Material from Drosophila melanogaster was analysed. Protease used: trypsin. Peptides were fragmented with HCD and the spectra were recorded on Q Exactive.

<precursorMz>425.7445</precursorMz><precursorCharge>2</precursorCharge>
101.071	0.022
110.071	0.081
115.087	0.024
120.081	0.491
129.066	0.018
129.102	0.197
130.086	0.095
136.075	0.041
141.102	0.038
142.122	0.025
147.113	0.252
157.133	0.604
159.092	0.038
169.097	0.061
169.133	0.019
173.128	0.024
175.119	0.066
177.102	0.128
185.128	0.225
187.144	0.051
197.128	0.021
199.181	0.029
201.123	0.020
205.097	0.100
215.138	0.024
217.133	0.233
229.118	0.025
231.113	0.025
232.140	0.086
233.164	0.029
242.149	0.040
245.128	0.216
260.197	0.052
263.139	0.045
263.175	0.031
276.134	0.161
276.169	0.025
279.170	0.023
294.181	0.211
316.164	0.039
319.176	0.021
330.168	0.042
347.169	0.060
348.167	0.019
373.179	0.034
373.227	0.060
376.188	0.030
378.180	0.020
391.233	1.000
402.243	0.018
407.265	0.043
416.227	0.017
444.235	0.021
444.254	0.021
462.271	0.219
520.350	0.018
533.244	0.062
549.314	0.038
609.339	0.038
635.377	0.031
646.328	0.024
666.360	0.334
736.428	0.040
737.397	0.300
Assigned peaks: y3 = 391.23 | a2 = 157.13 | F immonium = 120.08 | y6 = 666.36 | y7 = 737.40 | y1 = 147.11 | internal-PF-CO = 217.13 | b2 = 185.13 | y4 = 462.27 | internal-PF = 245.13 | y2 = 294.18 | y1-H2O = 129.10 | internal-AGF = 276.13 | internal-GF-CO = 177.10 | internal-GF = 205.10 | y1-NH3 = 130.09 | internal-AP = 169.10 | internal-AGFA = 347.17 | b3 = 242.15 | internal-FAP = 316.16 | y5 = 609.34 | internal-AP-CO = 141.10 | y2-H2O = 276.17 | internal-AG-CO = 101.07 | internal-AG = 129.07
First choice: LAGFAPFK (prob. 99%)
Calculated monoisotopic mass: 849.4749 Da | Intensity explained: 79% | Bond coverage: 7 of 7 | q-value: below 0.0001 | Protein: Nucleolar protein 56 (Nop56, Q8IGT5) | Location: 48-55 | Taxon: Drosophila melanogaster | Observed mass: 849.474 Da | Order taken from the database: none